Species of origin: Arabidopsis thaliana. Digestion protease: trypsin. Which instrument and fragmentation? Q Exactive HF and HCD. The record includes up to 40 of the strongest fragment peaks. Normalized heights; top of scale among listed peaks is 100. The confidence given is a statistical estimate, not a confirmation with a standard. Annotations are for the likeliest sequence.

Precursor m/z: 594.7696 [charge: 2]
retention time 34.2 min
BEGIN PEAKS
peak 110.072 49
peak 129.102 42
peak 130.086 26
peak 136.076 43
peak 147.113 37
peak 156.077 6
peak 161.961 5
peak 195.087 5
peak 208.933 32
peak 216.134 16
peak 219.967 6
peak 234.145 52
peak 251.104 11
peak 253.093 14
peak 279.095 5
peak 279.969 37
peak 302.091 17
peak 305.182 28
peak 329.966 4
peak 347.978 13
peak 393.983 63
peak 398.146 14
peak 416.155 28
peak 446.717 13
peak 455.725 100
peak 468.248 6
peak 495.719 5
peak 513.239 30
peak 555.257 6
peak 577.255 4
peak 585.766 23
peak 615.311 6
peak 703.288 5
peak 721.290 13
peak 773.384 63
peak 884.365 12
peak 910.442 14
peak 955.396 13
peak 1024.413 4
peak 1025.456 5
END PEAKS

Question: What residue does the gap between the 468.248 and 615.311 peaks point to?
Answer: It works out to 147.063, which fits phenylalanine (F) (residue mass 147.068).

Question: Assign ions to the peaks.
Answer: {"y1": 147.113, "y2": 234.145, "y3": 305.182, "y4": 468.248, "y5": 615.311, "y7": 773.384, "y8": 910.442, "y8^2": 455.725, "y9^2": 513.239, "b2": 279.095, "b3": 416.155, "b6": 721.290, "b7": 884.365, "b8": 955.396, "y1-H2O": 129.102, "y1-NH3": 130.086, "y2-H2O": 216.134, "y8-H2O^2": 446.717, "b3-H2O": 398.146, "b6-H2O": 703.288, "b9-H2O": 1024.413, "a2": 251.104, "precursor-H2O^2": 585.766, "int. HG": 195.087, "int. DH": 253.093, "H immonium": 110.072, "Y immonium": 136.076}

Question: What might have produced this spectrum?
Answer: YDHGTFYASK
Certainty: 99%
Other contenders: none in contention

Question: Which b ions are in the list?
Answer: b2, b3, b6, b7 and b8.